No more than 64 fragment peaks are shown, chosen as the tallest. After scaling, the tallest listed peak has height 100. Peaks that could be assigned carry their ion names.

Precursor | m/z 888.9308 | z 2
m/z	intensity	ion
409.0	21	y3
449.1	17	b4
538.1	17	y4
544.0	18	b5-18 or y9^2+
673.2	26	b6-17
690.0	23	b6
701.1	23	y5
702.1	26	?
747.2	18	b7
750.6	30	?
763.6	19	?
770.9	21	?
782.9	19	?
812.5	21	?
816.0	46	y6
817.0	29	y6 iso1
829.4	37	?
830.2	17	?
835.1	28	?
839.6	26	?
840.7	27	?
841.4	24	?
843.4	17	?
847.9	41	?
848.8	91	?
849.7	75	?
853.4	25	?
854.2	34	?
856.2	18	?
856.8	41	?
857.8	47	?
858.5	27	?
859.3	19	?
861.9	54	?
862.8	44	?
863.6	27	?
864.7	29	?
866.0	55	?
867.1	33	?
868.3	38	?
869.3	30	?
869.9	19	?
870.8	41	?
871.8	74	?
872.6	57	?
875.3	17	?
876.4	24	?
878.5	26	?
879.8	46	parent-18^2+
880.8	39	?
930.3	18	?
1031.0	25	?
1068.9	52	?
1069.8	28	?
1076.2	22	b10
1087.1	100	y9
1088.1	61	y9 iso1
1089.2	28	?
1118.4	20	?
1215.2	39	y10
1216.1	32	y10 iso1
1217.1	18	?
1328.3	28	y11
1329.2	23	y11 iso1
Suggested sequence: TM[+15.9949]SLLQGTLDYESFR
Estimated confidence: 0.99
PTMs: oxidation on M2 | Precursor error: +4.0 ppm | Share of listed intensity explained: 28% | Backbone bonds with an ion: 8 of 14 | Observed mass: 1775.847 Da

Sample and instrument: The peptides come from proteins digested with trypsin. These are CID spectra. Fragment tolerance: 0.5 m/z.